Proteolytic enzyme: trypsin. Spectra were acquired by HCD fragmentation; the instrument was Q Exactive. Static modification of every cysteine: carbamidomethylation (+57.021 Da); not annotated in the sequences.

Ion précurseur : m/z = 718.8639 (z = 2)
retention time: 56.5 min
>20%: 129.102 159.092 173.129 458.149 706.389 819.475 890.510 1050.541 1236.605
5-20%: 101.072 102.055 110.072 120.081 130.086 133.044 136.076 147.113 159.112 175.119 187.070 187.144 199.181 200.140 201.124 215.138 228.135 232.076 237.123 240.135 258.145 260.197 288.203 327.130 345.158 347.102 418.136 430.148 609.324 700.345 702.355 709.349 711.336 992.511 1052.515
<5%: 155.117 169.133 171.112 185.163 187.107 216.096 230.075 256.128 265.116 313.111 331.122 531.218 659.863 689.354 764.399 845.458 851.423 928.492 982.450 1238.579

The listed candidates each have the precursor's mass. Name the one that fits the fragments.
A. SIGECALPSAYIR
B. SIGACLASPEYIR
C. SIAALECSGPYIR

Option A: SIGECALPSAYIR. A count of matched b and y ions gives 9 for A, 6 for B and 4 for C.

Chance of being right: 0.99
Explained peaks: {"102.055": "Imm-E", "133.044": "Imm-C(cam)", "136.076": "Imm-Y", "171.112": "internal IG", "173.129": "a2", "175.119": "y1", "187.070": "internal GE", "201.124": "b2", "232.076": "internal CA", "240.135": "b3-H2O", "256.128": "internal PSA", "258.145": "b3", "288.203": "y2", "345.158": "internal CAL", "347.102": "internal GEC", "418.136": "internal GECA", "706.389": "y6", "819.475": "y7", "890.510": "y8", "1050.541": "y9", "1236.605": "y11"}